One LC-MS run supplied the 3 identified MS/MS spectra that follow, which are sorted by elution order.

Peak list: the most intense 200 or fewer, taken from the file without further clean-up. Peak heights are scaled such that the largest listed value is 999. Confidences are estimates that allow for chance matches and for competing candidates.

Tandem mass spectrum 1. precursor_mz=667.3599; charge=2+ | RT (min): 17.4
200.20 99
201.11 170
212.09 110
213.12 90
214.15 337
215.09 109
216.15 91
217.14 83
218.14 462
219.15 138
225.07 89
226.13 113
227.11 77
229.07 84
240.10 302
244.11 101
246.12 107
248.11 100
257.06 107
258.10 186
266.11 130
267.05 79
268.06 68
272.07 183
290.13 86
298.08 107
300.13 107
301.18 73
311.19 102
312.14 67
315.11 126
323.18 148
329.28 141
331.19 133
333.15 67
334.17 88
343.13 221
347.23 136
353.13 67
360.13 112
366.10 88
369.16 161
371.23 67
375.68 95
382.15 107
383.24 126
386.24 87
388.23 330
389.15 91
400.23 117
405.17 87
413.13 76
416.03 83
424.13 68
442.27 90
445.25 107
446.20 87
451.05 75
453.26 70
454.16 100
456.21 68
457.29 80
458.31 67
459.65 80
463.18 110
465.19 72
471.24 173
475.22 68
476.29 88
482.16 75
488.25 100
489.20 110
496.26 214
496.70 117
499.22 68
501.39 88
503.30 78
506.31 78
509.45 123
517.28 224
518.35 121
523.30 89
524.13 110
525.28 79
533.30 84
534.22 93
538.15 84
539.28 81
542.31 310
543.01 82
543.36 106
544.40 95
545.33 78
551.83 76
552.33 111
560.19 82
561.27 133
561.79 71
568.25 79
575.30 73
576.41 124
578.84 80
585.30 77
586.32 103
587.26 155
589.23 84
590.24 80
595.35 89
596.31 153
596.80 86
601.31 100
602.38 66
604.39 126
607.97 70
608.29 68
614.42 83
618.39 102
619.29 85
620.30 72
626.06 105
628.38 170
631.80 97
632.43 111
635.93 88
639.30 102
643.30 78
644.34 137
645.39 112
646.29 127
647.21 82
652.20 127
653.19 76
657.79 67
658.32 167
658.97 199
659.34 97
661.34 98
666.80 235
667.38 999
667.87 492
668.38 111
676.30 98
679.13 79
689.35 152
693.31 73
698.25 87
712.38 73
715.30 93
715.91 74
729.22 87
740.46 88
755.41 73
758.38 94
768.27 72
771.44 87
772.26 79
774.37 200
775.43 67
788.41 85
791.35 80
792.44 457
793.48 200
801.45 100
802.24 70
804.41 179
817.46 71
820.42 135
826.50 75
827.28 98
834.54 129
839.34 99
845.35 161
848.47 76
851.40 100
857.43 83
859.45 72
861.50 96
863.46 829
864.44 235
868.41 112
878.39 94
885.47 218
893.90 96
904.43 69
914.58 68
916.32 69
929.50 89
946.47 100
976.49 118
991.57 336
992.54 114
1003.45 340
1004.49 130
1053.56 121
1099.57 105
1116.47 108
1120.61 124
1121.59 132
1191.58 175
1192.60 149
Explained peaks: 218.14 y(2) +AK | 331.19 y(3) +I | 388.23 y(4) +G | 517.28 y(5) +E | 645.39 y(6) +Q | 792.44 y(7) +F | 863.46 y(8) +A | 991.57 y(9) +K | 1120.61 y(10) +E | 1191.58 y(11) +A | 214.15 b(3) +AAA | 343.13 b(4) +E | 471.24 b(5) +K | 542.31 b(6) +A | 689.35 b(7) +F | 817.46 b(8) +Q | 946.47 b(9) +E | 1003.45 b(10) +G | 1116.47 b(11) +I | 453.26 b(5)-H2O | 1099.57 b(11)-NH3 | 315.11 a(4) | 658.32 precursor-H2O++ | 389.15 y(4) M+1 | 793.48 y(7) M+1 | 864.44 y(8) M+1 | 992.54 y(9) M+1 | 1004.49 b(10) M+1 | 1192.60 y(11) M+1
Proposed peptide: AAAEKAFQEGIAK
Estimated confidence: confident

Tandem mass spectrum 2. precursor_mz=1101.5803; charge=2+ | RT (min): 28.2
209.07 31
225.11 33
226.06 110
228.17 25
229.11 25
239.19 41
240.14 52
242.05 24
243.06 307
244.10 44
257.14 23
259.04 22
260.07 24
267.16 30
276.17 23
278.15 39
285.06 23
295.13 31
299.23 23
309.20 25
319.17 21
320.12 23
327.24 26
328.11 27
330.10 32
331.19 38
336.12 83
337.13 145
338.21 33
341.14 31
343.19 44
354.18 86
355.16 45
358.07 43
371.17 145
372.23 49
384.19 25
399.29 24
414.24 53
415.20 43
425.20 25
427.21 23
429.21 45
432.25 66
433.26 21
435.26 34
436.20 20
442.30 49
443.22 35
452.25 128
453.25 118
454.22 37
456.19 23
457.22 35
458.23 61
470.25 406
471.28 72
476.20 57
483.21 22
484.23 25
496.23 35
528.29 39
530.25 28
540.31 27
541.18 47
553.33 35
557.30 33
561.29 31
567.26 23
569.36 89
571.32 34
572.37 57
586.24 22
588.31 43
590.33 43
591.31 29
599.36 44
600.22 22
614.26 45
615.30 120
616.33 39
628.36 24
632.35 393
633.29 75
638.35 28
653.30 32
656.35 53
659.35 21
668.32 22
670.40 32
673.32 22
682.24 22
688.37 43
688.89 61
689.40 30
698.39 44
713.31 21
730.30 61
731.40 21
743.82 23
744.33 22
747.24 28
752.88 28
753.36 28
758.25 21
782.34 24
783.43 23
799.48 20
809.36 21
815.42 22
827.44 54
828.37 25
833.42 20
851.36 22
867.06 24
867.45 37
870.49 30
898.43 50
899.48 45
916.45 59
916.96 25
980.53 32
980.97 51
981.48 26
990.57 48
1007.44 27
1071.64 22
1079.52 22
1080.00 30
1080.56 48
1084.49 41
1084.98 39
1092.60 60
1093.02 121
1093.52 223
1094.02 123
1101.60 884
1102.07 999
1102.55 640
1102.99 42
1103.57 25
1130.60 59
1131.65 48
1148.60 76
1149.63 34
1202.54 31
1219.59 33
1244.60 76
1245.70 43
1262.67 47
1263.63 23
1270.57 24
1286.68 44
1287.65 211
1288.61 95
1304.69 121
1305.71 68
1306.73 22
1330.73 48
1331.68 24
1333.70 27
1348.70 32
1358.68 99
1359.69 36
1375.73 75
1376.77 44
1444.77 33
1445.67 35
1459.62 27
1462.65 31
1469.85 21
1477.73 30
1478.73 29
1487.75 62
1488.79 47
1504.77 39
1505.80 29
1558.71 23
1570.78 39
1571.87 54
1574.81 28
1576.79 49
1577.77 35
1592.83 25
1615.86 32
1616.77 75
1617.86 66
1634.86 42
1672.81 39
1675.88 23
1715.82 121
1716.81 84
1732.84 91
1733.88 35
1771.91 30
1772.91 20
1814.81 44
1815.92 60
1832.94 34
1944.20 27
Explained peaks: 331.19 y(2) +RR | 432.25 y(3) +T | 561.29 y(4) +E | 632.35 y(5) +A | 747.24 y(6) +D | 1007.44 y(8) +FL | 1304.69 y(11) +PSI | 1375.73 y(12) +A | 688.37 y(12)++ | 1504.77 y(13) +E | 752.88 y(13)++ | 1732.84 y(15) +VE | 916.45 y(16)++ +V | 980.53 y(17)++ +K | 243.06 b(2) +NQ | 371.17 b(3) +K | 470.25 b(4) +V | 569.36 b(5) +V | 698.39 b(6) +E | 827.44 b(7) +E | 898.43 b(8) +A | 1570.78 b(14) | 414.24 y(3)-H2O | 615.30 y(5)-NH3 | 730.30 y(6)-NH3 | 1286.68 y(11)-H2O | 1287.65 y(11)-NH3 | 1358.68 y(12)-NH3 | 1487.75 y(13)-NH3 | 1615.86 y(14)-H2O | 1616.77 y(14)-NH3 | 1715.82 y(15)-NH3 | 225.11 b(2)-H2O | 226.06 b(2)-NH3 | 354.18 b(3)-NH3 | 452.25 b(4)-H2O | 809.36 b(7)-H2O | 343.19 a(3) | 442.30 a(4) | 670.40 a(6) | 799.48 a(7) | 870.49 a(8) | 1092.60 precursor-H2O++ | 1093.52 precursor-NH3++ | 372.23 b(3) M+1 | 433.26 y(3) M+1 | 471.28 b(4) M+1 | 616.33 y(5)-NH3 M+1 | 633.29 y(5) M+1 | 731.40 y(6)-NH3 M+1 | 828.37 b(7) M+1 | 1288.61 y(11)-NH3 M+1 | 1305.71 y(11) M+1 | 1359.69 y(12)-NH3 M+1 | 1376.77 y(12) M+1 | 1488.79 y(13)-NH3 M+1 | 1505.80 y(13) M+1 | 1617.86 y(14)-NH3 M+1 | 1716.81 y(15)-NH3 M+1 | 1733.88 y(15) M+1
Proposed peptide: NQKVVEEAPSIFLDAETRR
Estimated confidence: confident

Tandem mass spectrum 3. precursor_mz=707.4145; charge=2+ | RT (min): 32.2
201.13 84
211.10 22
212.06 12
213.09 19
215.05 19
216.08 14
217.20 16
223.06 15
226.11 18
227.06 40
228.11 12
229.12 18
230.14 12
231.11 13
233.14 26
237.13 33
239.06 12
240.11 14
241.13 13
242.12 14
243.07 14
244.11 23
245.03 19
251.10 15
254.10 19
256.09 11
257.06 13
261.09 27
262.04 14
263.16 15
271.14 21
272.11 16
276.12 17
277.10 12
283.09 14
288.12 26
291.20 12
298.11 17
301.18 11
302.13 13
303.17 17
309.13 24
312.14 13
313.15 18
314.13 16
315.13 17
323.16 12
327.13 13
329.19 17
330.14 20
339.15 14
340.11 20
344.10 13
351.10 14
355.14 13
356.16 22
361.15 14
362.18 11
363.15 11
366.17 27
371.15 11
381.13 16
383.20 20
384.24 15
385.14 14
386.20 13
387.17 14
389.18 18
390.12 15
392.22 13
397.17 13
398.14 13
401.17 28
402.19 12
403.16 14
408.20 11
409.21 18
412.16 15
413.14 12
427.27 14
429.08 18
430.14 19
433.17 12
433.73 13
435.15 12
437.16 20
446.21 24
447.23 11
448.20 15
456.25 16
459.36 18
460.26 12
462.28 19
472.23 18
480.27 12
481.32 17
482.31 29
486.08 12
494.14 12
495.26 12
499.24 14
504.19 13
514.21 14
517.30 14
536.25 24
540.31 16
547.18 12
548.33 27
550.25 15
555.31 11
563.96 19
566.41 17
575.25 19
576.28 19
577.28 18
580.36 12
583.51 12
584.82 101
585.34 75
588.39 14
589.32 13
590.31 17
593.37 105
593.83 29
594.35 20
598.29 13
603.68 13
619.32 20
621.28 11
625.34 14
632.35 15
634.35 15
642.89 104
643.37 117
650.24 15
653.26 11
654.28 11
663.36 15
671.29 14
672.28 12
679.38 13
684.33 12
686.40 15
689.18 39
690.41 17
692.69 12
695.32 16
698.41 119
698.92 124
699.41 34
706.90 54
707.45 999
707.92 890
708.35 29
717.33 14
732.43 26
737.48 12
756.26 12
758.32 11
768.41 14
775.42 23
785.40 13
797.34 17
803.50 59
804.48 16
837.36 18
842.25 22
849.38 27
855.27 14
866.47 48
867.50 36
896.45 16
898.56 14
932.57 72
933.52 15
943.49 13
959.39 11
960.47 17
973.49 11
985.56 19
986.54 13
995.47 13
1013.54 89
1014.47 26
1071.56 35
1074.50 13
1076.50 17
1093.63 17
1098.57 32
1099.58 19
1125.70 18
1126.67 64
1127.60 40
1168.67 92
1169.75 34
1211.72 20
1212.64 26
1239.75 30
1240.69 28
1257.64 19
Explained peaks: 288.12 y(2) +IR | 548.33 y(4) +FI | 619.32 y(5) +A | 732.43 y(6) +L | 803.50 y(7) +A | 932.57 y(8) +E | 643.37 y(11)++ +VPR | 229.12 b(2) +EV | 482.31 b(4) +PR | 866.47 b(8) | 1013.54 b(9) +F | 1126.67 b(10) +I | 1239.75 b(11) +I | 211.10 b(2)-H2O | 201.13 a(2) | 584.82 y(10)-H2O++ or y(10)-NH3++ | 593.37 b(5)-H2O or y(10)++ | 698.41 precursor-H2O++ | 804.48 y(7) M+1 | 933.52 y(8) M+1 | 1014.47 b(9) M+1 | 1127.60 b(10) M+1 | 1240.69 b(11) M+1
Proposed peptide: EVPREALAFIIR
Estimated confidence: confident

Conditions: Taxon: Homo sapiens. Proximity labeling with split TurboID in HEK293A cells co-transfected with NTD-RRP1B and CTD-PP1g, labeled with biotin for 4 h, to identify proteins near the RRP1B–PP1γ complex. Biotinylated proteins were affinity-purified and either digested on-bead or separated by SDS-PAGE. Sample conditions: strain: HEK293A; material: cells; genotype: co-transfected NTD-RRP1B and CTD-PP1g split TurboID; treatment: biotin labeling; time: 4 h biotin labeling; extract: streptavidin affinity purification, on-bead digestion. Protein cleavage by trypsin. Tandem mass spectra were obtained on LTQ Orbitrap by means of HCD fragmentation. Fragment tolerance: 0.5 m/z.